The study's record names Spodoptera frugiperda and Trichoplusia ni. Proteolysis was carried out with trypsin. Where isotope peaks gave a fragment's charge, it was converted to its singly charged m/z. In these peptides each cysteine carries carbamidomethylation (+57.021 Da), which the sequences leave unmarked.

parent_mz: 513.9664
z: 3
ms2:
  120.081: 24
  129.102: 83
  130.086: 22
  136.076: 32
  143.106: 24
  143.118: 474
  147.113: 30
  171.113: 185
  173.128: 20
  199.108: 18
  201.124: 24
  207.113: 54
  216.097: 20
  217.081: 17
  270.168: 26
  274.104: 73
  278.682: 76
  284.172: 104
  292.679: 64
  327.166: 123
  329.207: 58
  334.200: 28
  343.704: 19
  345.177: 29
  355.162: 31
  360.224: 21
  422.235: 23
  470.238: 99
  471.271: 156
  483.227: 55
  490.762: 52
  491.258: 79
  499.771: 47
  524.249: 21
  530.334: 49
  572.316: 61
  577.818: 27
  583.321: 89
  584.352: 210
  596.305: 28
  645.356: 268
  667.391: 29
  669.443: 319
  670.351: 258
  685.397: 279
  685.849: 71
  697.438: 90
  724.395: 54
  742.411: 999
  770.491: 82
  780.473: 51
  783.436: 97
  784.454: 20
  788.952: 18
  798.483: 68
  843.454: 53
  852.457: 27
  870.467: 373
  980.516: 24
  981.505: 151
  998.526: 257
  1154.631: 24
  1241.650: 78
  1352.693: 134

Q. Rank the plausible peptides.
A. RKADIITPN(+0.98)GLNVK
Match confidence: confident

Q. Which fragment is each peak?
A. y7 at 742.411, a6 at 669.443, y6 at 645.356, b5 at 584.352, b4 at 471.271, b6 at 697.438, y1-H2O at 129.102, a7 at 770.491, b7 at 798.483, b5^2 at 292.679, y8 at 843.454, b7-H2O at 780.473, y5 at 530.334, y1 at 147.113, internal PN(+0.98)GLNV at 596.305, b2^2 at 143.106, y8^2 at 422.235, y1-NH3 at 130.086, y3 at 360.224

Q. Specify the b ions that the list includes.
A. b2, b4, b5, b6 and b7.

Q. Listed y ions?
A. y1, y3, y5, y6, y7 and y8.

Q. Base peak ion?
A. The peak at m/z 742.411 is the ion y7, which here means the last 7 residues (PNGLNVK), charge 1+.